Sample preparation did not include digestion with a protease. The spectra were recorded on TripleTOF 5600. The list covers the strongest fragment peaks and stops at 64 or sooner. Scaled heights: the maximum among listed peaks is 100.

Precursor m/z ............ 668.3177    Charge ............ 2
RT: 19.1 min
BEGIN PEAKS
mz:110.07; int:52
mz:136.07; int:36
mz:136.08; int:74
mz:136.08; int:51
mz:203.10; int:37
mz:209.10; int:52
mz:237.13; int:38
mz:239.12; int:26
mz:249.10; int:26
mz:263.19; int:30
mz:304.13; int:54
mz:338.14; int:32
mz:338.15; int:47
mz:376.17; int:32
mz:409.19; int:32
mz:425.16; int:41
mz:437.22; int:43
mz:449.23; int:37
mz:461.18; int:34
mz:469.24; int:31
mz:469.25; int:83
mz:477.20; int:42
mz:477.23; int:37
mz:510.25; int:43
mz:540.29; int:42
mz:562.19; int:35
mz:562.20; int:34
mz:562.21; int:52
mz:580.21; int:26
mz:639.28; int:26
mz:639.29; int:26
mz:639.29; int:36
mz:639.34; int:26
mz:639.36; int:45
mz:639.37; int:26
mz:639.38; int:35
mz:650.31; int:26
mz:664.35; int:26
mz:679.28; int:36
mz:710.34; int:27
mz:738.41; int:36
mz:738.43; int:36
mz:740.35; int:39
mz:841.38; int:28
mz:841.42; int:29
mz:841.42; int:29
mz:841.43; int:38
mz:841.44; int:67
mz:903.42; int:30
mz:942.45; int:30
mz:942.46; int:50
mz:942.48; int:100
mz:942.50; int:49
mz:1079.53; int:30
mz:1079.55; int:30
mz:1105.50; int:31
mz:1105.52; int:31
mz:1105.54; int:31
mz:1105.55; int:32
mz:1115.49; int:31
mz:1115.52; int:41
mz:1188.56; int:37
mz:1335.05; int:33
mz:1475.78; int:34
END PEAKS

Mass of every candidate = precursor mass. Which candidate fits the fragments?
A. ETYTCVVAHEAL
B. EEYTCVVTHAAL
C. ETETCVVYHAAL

A fits best.

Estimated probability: 99%
Labelled peaks: 110.07 immonium H, 136.08 immonium Y, 203.10 a2, 304.13 int TCV, 338.15 int AHE, 409.19 int AHEA, 469.24 y4, 477.20 b4-H2O, 540.29 y5, 580.21 b5-H2O, 639.34 y6, 679.28 b6-H2O, 738.41 y7, 841.42 y8, 942.48 y9, 1105.54 y10, 1115.49 b10-H2O, 1188.56 y11-H2O